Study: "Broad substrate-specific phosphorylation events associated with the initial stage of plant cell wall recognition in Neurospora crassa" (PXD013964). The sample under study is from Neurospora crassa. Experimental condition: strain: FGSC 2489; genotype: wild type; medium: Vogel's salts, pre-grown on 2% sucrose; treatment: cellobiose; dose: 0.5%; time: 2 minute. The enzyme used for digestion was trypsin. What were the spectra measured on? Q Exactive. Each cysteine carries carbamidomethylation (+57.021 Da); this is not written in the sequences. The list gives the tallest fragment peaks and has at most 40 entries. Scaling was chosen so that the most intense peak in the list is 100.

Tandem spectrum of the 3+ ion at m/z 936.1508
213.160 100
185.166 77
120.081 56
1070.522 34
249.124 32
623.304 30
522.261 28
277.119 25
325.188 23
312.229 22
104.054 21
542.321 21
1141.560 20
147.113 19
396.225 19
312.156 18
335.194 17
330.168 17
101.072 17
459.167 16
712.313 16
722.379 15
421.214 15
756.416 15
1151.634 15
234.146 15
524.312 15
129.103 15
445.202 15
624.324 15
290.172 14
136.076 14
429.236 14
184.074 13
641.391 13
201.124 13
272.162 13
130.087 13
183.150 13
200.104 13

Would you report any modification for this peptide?
Yes; methylation on E25.

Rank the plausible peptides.
VIVTEVDPINALQAAMAGYQVTTME(me)K
Conf.: 90%

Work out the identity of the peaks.
* 213.16 = b2
* 185.17 = a2
* 1070.52 = y9
* 623.30 = y5
* 522.26 = y4
* 325.19 = internal PIN
* 312.23 = b3
* 104.05 = imm(M)
* 542.32 = b5
* 1141.56 = y10
* 147.11 = y1
* 396.23 = internal PINA
* 312.16 = y5^2+
* 330.17 = internal VTE
* 101.07 = imm(Q)
* 722.38 = y6
* 421.21 = y3
* 756.42 = b7
* 1151.63 = b11
* 524.31 = b5-H2O
* 129.10 = y1-H2O
* 290.17 = y2
* 136.08 = imm(Y)
* 429.24 = internal VTEV
* 641.39 = b6
* 201.12 = internal VT
* 272.16 = y2-H2O
* 130.09 = y1-NH3
* 200.10 = internal QA

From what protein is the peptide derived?
Adenosylhomocysteinase (cys-18, V5INR2), residues 242 to 267.

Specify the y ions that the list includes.
y1, y2, y3, y4, y5, y6, y9 and y10.

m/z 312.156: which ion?
The m/z 312.156 peak is y5^2+, meaning the last 5 residues (TTMEK), charge 2+.

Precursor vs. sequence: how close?
m/z (calc) = 936.1504; error = +0.5 ppm.